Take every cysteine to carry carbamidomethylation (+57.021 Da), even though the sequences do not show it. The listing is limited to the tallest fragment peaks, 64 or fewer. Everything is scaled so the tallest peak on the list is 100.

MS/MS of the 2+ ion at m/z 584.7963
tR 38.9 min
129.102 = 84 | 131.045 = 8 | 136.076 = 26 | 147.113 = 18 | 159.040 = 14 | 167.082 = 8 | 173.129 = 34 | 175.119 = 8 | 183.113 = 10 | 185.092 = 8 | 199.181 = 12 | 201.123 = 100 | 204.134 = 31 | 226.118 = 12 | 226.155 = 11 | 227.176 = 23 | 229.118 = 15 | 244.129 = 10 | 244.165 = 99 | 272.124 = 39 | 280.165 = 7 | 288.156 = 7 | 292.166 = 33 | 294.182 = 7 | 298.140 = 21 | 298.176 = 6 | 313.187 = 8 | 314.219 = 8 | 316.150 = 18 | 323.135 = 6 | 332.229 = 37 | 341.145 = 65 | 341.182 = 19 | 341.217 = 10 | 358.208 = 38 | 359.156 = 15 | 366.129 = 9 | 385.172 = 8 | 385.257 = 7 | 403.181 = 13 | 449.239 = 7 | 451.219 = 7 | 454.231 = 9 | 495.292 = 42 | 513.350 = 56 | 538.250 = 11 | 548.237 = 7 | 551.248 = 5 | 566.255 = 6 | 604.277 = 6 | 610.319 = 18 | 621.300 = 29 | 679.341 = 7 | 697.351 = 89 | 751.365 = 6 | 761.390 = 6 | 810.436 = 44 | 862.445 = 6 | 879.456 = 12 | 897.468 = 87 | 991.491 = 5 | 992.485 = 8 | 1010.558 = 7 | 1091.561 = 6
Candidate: [+43.0058]-DISLSDYKGK
Probability: 99%
Could also be: none found
Chemical formula: C50H81N13O19 | Theoretical neutral mass: 1167.5772 Da | Bond coverage: 9 of 9 | From protein: Peroxiredoxin-1 (PRDX1, Q06830) | Position in protein: 28-37 | Neutral mass: 1167.578 Da | Residues whose order the peaks leave open: none
Fragment matches: 147.113 is y1, 204.134 is y2, 332.229 is y3, 495.292 is y4, 610.319 is y5, 697.351 is y6, 810.436 is y7, 897.468 is y8, 449.239 is y8++, 1010.558 is y9, 159.040 is b1, 272.124 is b2, 359.156 is b3, 129.102 is y1-H2O, 314.219 is y3-H2O, 679.341 is y6-H2O, 879.456 is y8-H2O, 341.145 is b3-H2O, 454.231 is b4-H2O, 131.045 is a1, 244.129 is a2, 173.129 is IS-CO internal, 183.113 is IS-H2O internal, 201.123 is IS internal, 288.156 is SLS internal, 292.166 is YK internal, 366.129 is SDY internal, 403.181 is SLSD internal, 136.076 is imm Y
Likely co-fragmented peptide: DISTNKVEQIPYGER/3 at m/z 583.63, with 175.119 is y1, 229.118 is b2, 316.150 is b3, 621.300 is y5, 862.445 is y7, 991.491 is y8

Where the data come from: This one is from Homo sapiens. Sample details: clinical group: histologically normal; time: fetal; material: ovary; extract: basic reversed-phase peptide fractionation; method: basic reversed-phase fractionation, LTQ Orbitrap Elite; fraction: 16. Proteolytic enzyme: trypsin. Tandem mass spectra were obtained by HCD.